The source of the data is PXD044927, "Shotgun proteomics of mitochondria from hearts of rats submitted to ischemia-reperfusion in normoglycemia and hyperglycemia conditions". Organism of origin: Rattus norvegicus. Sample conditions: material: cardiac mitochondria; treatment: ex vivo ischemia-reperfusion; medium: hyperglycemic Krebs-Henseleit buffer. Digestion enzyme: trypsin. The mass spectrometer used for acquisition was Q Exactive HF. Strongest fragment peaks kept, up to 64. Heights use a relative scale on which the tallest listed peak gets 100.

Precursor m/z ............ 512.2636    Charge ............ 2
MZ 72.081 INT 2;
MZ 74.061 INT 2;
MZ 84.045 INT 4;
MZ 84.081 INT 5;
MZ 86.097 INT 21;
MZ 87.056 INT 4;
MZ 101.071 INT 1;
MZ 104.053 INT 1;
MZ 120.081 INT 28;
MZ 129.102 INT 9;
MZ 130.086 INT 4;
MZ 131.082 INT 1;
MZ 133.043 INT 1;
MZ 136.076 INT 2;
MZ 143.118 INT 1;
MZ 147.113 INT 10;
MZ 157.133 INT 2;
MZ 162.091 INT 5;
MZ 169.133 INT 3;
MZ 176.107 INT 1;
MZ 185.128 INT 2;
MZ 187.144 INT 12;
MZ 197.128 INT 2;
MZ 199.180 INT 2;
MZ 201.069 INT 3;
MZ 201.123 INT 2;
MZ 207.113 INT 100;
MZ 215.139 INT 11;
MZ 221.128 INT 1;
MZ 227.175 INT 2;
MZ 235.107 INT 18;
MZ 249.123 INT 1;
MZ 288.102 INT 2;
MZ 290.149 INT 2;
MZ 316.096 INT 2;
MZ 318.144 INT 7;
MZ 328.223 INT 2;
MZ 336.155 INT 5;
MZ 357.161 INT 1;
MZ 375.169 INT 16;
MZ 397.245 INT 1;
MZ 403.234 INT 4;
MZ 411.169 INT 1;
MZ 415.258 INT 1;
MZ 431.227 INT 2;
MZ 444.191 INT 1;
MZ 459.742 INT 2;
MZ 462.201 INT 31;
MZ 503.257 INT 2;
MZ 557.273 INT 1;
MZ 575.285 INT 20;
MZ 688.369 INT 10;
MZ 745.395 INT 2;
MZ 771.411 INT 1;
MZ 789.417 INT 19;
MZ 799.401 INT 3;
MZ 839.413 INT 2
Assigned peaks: 74.061 imm. T, 84.081 imm. K-17, 86.097 imm. L/I, 120.081 imm. F, 129.102 y1-18, 130.086 y1-17, 147.113 y1, 187.144 internal-TL-28, 197.128 internal-TL-18, 199.180 internal-LI-28, 201.123 internal-IS, 207.113 a2, 215.139 internal-TL, 221.128 internal-FT-28, 227.175 internal-LI, 235.107 b2, 249.123 internal-FT, 288.102 internal-SC(+125.05)-28, 316.096 internal-SC(+125.05), 318.144 b3-18, 328.223 internal-TLI, 336.155 b3, 357.161 y2-18, 375.169 y2, 415.258 internal-TLIS, 431.227 b4-18, 444.191 y3-18, 459.742 y7-18^2+, 462.201 y3, 503.257 precursor-18^2+, 557.273 y4-18, 575.285 y4, 688.369 y5, 771.411 y6-18, 789.417 y6
Assignment: SFTLISC(+125.05)K (confident)
PTMs: N-ethylmaleimide on C7
Chemical formula: C46H74N10O14S
Explained intensity: 88%
Cleavages seen: 6 of 7
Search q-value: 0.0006
Protein match: Carnitine O-palmitoyltransferase 1, muscle isoform (Cpt1b, Q63704)
Organism: Rattus norvegicus
Observed mass: 1022.513 Da
Order not fixed by the main ion series: S1-F2